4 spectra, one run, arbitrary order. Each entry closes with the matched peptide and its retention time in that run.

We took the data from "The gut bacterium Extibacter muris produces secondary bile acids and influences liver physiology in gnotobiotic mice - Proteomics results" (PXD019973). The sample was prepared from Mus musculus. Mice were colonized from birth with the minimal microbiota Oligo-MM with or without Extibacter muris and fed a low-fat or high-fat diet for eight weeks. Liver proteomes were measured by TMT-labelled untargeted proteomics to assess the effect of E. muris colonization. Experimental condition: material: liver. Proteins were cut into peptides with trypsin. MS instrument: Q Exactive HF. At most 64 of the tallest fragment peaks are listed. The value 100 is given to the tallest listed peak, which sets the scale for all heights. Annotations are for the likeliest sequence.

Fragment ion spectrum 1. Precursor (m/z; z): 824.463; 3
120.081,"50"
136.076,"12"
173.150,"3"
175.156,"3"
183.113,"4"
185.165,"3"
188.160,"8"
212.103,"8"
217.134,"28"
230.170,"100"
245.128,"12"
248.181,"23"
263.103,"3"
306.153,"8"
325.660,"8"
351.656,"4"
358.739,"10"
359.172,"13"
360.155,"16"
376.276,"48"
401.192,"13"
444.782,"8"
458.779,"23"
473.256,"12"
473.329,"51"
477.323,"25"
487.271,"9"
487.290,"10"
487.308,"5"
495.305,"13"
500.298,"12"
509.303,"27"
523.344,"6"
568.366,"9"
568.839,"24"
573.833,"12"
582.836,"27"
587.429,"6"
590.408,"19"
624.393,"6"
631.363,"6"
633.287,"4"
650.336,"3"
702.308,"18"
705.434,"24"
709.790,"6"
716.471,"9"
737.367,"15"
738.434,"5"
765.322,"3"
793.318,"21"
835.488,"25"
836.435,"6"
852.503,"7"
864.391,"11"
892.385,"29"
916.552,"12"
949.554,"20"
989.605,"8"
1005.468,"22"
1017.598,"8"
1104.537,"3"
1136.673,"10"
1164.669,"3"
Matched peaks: y1 376.276, y2 477.323, y3 590.408, y4 705.434, y5 852.503, y6 949.554, b1 587.429, b2 716.471, b2++ 358.739, b4 916.552, b4++ 458.779, b5 1017.598, b5++ 509.303, b6 1164.669, b6++ 582.836, b7++ 631.363, b5-H2O++ 500.298, b6-H2O++ 573.833, a5 989.605, a6 1136.673, internal PFN 359.172, internal PFD 360.155, immonium F 120.081, cleaved tag 230.170
Leading candidate: (tmt)-K(tmt)EAETFPFNPFDLTK(tmt)
P(correct): 0.99
Recorded at 96.9 min

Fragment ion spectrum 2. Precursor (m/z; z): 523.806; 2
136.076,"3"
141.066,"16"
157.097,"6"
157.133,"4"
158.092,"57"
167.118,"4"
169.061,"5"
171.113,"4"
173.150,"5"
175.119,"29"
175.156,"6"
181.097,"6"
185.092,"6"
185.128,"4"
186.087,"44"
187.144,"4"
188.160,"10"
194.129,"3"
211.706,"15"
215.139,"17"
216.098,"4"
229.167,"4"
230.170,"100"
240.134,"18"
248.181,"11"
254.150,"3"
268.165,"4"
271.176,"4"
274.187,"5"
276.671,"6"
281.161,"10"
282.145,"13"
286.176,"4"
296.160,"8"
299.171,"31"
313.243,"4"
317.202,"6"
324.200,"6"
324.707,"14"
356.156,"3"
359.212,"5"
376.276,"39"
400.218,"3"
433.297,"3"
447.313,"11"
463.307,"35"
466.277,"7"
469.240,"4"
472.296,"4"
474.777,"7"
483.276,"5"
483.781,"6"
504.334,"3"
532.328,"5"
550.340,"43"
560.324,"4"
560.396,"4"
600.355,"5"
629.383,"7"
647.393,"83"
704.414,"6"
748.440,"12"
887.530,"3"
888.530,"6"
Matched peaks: y1 376.276, y2 463.307, y3 550.340, y4 647.393, y4++ 324.200, y5 748.440, b2 186.087, b3 299.171, b4 400.218, y3-H2O 532.328, y4-H2O 629.383, b2-NH3 169.061, b3-H2O 281.161, b3-NH3 282.145, a2 158.092, a3 271.176, internal PS-CO 157.097, internal AL-CO 157.133, internal PS 185.092, internal AL 185.128, internal LT-CO 187.144, internal LT 215.139, internal ALT-H2O 268.165, internal ALT 286.176, cleaved tag 230.170
Leading candidate: NALTPSSK(tmt)
P(correct): 0.99
Recorded at 30.9 min

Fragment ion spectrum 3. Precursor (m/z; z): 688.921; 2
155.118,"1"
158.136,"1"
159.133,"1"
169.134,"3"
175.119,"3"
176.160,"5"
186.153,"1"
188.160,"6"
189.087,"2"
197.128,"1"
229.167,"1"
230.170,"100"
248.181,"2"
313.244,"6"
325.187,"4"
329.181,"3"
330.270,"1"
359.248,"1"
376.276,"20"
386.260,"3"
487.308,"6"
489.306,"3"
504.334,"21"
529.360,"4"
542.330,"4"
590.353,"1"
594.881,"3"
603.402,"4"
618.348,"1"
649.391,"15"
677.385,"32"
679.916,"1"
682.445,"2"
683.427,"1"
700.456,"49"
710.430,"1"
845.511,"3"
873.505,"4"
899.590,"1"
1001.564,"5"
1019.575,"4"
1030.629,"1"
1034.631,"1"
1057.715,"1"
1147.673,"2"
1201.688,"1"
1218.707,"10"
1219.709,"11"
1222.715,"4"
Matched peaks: y1 376.276, y2 504.334, y3 603.402, y4 700.456, y5 1057.715, y5++ 529.360, y6++ 594.881, b2 189.087, b4 677.385, b6 873.505, b7 1001.564, y1-NH3 359.248, y2-NH3 487.308, y4-H2O 682.445, y4-NH3 683.427, a4 649.391, a6 845.511, precursor-H2O++ 679.916, internal PV-CO 169.134, internal PV 197.128, internal PVQ 325.187, internal MK(tmt) 489.306, internal TMK(tmt) 590.353, cleaved tag 230.170
Leading candidate: STMK(tmt)PVQK(tmt)
P(correct): 0.99
Recorded at 32.5 min

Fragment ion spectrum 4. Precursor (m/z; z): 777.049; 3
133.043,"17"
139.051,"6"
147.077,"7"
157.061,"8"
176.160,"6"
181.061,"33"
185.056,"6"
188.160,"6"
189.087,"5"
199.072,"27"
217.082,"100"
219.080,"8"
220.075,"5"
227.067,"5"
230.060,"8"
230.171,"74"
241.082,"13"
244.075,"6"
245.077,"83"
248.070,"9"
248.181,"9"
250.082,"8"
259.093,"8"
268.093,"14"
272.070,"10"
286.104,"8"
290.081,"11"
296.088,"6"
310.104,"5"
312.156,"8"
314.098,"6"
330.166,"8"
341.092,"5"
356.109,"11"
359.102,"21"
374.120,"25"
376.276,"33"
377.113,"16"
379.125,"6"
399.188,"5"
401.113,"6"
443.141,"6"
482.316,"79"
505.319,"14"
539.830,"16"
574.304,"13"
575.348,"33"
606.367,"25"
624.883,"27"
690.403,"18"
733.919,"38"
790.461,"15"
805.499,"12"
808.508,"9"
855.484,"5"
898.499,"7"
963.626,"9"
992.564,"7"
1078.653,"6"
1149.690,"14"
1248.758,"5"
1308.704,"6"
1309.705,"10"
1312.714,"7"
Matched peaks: y1 376.276, y2 505.319, y3 606.367, y4 963.626, y4++ 482.316, y5 1078.653, y5++ 539.830, y6 1149.690, y6++ 575.348, y7 1248.758, y7++ 624.883, y8++ 690.403, y9++ 733.919, y10++ 790.461, y12++ 898.499, b2 245.077, b3 374.120, b2-H2O 227.067, b3-H2O 356.109, a2 217.082, internal SM 219.080, internal C(cam)S-CO 220.075, internal C(cam)S-H2O 230.060, internal EE-H2O 241.082, internal C(cam)S 248.070, internal EE 259.093, internal EC(cam)-H2O 272.070, internal EC(cam) 290.081, internal SEL-H2O 312.156, internal SEL 330.166, internal EC(cam)S-H2O 359.102, internal EC(cam)S 377.113, immonium C(cam) 133.043, cleaved tag 230.171
Leading candidate: DEEC(cam)SELSMVADK(tmt)TEK(tmt)
P(correct): 0.99
Recorded at 69.1 min